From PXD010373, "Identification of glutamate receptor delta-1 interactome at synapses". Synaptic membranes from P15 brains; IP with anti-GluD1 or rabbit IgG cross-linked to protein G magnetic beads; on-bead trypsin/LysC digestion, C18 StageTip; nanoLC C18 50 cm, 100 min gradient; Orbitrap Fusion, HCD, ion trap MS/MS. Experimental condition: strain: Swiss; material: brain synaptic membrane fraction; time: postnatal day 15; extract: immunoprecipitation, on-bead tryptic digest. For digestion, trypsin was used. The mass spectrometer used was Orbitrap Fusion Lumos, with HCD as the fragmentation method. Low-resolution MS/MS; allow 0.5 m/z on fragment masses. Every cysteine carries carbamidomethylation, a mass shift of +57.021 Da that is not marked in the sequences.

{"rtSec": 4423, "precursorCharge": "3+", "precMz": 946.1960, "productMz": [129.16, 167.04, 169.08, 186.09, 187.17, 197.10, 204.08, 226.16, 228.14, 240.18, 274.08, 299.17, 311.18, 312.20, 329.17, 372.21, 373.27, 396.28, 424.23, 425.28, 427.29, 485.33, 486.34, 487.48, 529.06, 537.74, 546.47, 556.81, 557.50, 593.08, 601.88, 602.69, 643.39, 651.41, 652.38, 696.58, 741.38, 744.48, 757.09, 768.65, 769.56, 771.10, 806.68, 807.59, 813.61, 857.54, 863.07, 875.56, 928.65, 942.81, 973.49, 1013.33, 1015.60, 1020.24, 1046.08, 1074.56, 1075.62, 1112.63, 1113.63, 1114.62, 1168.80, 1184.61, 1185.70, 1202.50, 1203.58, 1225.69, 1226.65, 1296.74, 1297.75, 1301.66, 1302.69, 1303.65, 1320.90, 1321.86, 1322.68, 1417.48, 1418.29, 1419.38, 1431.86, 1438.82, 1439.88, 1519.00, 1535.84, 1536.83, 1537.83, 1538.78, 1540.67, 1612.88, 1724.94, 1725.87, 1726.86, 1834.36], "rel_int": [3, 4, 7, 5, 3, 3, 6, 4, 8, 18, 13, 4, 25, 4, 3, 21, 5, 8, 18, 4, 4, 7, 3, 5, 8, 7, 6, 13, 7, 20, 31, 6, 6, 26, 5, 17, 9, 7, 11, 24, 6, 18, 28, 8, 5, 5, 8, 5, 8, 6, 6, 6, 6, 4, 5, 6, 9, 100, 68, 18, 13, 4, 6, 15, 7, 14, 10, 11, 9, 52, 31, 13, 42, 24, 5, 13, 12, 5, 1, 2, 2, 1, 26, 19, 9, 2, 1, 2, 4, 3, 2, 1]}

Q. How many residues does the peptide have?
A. Peptide length = 29 residues.

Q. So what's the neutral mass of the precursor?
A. M = (m/z − 1.00728) × 3 = 2835.566 Da.

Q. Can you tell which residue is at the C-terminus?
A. Lysine, K.

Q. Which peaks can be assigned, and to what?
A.
372.21  y3
485.33  y4
643.39  y6
744.48  y7
857.54  y8
928.65  y9
1015.60  y10
1112.63  y11
556.81  y11^2
1225.69  y12
1296.74  y13
1438.82  y15
1535.84  y16
768.65  y16^2
228.14  b2
299.17  b3
427.29  b4
973.49  b10
487.48  b10^2
1074.56  b11
537.74  b11^2
1202.50  b12
601.88  b12^2
1301.66  b13
651.41  b13^2
771.10  b16^2
806.68  b17^2
1724.94  b18
863.07  b18^2
1184.61  b12-H2O
373.27  y3 13C
1113.63  y11 13C
1203.58  b12 13C
1226.65  y12 13C
1297.75  y13 13C
1302.69  b13 13C
1439.88  y15 13C
1536.83  y16 13C
1725.87  b18 13C

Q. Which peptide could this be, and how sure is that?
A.
  VQAQPHVAAATQVPAAALPSALTSALPQK: 0.99

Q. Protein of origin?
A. Myocardin-related transcription factor B (Mrtfb, P59759), residues 738 to 766.